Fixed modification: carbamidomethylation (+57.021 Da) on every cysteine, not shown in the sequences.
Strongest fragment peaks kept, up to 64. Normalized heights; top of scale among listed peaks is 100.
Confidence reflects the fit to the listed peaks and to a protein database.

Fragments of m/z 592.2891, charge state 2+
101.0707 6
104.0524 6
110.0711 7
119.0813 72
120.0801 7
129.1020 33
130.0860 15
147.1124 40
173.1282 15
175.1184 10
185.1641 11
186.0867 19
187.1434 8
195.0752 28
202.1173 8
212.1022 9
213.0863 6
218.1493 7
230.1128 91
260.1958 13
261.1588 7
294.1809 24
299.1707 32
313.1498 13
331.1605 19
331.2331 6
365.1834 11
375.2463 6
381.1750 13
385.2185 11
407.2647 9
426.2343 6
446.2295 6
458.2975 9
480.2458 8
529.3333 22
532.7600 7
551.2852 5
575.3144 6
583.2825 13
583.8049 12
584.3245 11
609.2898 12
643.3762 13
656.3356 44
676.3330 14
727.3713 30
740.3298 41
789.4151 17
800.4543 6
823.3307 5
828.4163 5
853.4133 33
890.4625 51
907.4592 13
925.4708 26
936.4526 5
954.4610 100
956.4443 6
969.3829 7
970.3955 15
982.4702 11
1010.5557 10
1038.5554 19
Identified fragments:
  954.46 y8
  230.11 b2
  890.46 y8-CH4SO
  740.33 y6
  147.11 y1
  853.41 y7
  129.10 y1-H2O
  331.16 b3
  789.42 y7-CH4SO
  130.09 y1-NH3
  676.33 y6-CH4SO
  381.18 y3
  313.15 b3-H2O
  583.28 p-H2O++
  609.29 y5
  212.10 b2-H2O
  202.12 a2
  480.25 y4
  532.76 y9-H2O++
  101.07 imm Q
  426.23 b4-H2O
  213.09 b2-NH3
  104.05 imm M
  936.45 y8-H2O
Possible peptides:
* TQTLMEVSM(+15.99)K 99%
Modified residues: oxidation on M9
Formula: C48H86N12O18S2
Precursor mass error: +1.0 ppm
Cleavages seen: 7 of 9
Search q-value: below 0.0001
Measured neutral mass: 1182.564 Da
Probable second peptide in the scan: RIDGVDAPTLK (2+, m/z 592.84): y2 260.20, b3 385.22, y4 458.30, y5 529.33, b6 656.34, b7 727.37, y8 800.45, b9 925.47, b10 1038.56

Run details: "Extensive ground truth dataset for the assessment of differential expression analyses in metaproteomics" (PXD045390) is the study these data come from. Digestion of the proteins employed trypsin. Spectra from Orbitrap Exploris 480, fragmentation method HCD.